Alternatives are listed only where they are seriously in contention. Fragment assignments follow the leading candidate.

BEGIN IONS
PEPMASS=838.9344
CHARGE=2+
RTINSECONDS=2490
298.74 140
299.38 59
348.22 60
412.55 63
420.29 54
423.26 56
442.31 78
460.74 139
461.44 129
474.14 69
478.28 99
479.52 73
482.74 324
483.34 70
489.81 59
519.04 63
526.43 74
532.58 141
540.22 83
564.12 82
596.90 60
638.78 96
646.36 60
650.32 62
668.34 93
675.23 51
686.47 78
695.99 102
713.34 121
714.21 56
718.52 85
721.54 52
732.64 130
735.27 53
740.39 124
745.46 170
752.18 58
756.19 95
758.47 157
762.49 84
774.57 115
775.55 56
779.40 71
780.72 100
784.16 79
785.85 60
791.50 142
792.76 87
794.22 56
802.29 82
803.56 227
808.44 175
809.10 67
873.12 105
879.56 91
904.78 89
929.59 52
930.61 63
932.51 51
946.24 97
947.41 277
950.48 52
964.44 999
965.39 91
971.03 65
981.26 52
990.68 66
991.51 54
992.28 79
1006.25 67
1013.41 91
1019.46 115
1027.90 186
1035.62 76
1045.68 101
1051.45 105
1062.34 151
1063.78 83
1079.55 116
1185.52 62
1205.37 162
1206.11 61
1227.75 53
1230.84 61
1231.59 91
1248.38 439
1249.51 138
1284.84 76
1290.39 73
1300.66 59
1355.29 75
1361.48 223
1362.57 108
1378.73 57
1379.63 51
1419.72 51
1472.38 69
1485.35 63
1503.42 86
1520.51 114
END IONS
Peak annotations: 964.44 -> y8, 482.74 -> y8^2, 947.41 -> y8-17, 713.34 -> b5, 1079.55 -> y9, 478.28 -> y3, 965.39 -> y8 isotope, 540.22 -> y9^2, 1378.73 -> y11, 714.21 -> b5 isotope, 735.27 -> y5, 1379.63 -> y11 isotope
Sequence: [Carbamidomethyl]-LQIWDTAGQERFR [45%] or [Carbamidomethyl]-IQLWDTAGQERFR [15%] or [Carbamidomethyl]-LQLWDTAGQERFR [15%]

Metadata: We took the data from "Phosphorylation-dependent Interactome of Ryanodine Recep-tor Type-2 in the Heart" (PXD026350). The analysed material came from Mus musculus. The sample: material: heart ventricle lysate. The proteins underwent trypsin digestion. Instrument: LTQ Orbitrap Discovery; fragmentation: CID. Expect fragment mass errors of up to 0.5 m/z.